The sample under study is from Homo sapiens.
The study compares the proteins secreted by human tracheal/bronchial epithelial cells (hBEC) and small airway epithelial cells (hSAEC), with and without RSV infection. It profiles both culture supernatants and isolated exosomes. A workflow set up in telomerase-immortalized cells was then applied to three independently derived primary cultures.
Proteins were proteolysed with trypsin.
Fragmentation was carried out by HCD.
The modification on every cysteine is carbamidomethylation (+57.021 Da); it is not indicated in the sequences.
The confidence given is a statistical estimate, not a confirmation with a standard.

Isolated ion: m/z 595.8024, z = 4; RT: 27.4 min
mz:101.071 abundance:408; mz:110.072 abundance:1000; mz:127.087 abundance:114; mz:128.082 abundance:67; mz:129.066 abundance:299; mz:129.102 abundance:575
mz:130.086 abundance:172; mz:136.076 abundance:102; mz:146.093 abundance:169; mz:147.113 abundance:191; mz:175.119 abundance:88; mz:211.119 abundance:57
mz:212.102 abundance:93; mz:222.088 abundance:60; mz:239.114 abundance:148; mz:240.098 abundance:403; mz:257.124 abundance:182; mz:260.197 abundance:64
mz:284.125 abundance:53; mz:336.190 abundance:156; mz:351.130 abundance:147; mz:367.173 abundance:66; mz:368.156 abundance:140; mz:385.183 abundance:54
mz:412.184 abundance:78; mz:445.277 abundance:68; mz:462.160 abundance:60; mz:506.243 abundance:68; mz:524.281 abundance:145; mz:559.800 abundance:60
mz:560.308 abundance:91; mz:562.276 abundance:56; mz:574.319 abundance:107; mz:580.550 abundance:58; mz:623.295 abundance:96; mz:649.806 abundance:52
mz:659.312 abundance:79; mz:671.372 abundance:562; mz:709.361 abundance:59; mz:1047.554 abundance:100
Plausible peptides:
1. QQQQQQQGHK[+43.0058]APAAHPEGQLK | fairly high, 90%
Modifications: carbamylation on K10
Formula: C99H158N36O33
Share of listed intensity explained: 72%
Protein: Nucleobindin-1 (NUCB1, Q02818)
Observed mass: 2379.180 Da
Assigned peaks: 147.11 y1, 260.20 y2, 445.28 y4, 574.32 y5, 671.37 y6, 336.19 y6^2, 1047.55 y10, 524.28 y10^2, 559.80 y11^2, 257.12 b2, 385.18 b3, 129.10 y1-18, 130.09 y1-17, 239.11 b2-18, 240.10 b2-17, 367.17 b3-18, 368.16 b3-17, 101.07 a1, 284.13 internal PEG, 412.18 internal PEGQ, 110.07 imm H